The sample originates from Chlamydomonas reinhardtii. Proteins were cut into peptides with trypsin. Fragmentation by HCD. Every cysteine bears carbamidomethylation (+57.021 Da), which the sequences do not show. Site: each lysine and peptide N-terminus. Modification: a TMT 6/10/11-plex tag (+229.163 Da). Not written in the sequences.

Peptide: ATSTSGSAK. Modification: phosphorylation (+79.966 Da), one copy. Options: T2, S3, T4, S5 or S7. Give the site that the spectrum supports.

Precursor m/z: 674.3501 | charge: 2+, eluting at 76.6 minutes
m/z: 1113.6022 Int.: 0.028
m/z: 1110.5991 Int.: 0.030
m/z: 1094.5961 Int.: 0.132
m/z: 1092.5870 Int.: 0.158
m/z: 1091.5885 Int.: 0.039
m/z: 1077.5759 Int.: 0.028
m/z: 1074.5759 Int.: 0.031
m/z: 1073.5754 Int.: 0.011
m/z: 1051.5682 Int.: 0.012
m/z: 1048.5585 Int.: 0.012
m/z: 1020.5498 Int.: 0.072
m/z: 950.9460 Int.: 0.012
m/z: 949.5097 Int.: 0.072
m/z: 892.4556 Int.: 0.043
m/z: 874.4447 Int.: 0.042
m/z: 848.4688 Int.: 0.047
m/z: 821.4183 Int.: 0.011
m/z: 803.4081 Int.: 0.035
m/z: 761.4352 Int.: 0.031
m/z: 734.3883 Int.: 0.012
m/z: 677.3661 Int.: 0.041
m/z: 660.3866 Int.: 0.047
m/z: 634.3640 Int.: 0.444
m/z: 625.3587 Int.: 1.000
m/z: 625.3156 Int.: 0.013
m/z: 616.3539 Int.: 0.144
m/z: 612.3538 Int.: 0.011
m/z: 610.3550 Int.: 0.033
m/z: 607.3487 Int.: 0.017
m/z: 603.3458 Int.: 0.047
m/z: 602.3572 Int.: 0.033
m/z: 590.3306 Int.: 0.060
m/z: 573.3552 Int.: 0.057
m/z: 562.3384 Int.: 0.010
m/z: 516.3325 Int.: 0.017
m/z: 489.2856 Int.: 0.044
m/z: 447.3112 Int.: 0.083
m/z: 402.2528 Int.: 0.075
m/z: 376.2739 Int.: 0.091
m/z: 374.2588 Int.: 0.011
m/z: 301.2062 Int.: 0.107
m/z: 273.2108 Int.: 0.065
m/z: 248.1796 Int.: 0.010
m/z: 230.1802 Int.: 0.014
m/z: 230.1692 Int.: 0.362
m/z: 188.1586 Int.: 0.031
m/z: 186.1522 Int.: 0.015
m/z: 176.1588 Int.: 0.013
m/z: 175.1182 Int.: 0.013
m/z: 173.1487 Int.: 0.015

S7 is the modified position, so the peptide reads ATSTSGS[+79.9663]AK. Fits S7, not S5: b5 at 677.3661 and b6 at 734.3883. The fragment evidence, b4 at 590.3306, b5 at 677.3661 and b6 at 734.3883, agrees with S7 but not with T4. Putting the modification on S7 matches b3 at 489.2856, b4 at 590.3306 and b5 at 677.3661; putting it on S3 does not.

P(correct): 99%
Peak assignments:
ion	m/z
whole tag	230.1692
a1	273.2108
b1	301.2062
a2	374.2588
y1	376.2739
b2	402.2528
y2	447.3112
b3	489.2856
y3-98	516.3325
a4	562.3384
y4-98	573.3552
b4	590.3306
prec-98^2	625.3587
y5-98	660.3866
b5	677.3661
b6	734.3883
y6-98	761.4352
b7-98	803.4081
y7-98	848.4688
b8-98	874.4447
y8-98	949.5097